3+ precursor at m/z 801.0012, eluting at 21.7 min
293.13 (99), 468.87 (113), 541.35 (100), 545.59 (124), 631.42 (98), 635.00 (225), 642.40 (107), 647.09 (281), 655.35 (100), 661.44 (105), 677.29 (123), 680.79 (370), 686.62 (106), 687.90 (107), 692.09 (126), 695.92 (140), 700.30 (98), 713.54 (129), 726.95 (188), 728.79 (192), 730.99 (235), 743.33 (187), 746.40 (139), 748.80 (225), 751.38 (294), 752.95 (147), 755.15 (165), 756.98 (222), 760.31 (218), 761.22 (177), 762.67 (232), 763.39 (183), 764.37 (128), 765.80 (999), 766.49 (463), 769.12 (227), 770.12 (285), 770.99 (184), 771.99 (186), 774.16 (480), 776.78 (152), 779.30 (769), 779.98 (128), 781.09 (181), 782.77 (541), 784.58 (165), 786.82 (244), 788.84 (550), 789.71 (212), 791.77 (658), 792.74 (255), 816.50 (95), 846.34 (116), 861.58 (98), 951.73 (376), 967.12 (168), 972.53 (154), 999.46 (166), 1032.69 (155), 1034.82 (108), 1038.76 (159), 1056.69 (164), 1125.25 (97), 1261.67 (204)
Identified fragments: no ion series assigned
Match: unidentified

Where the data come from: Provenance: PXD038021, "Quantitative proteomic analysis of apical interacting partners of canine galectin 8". Species sampled: Canis lupus familiaris. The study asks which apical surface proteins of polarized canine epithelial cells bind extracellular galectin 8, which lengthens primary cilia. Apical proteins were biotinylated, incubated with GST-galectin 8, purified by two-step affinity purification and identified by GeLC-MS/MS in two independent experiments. Conditions of this sample: treatment: GST-galectin 8 pull-down; extract: apical biotinylation and two-step affinity purification. Protein digestion was performed with trypsin. How were the spectra acquired? On LTQ Orbitrap Elite, using CID. Low-resolution MS/MS; allow 0.5 m/z on fragment masses.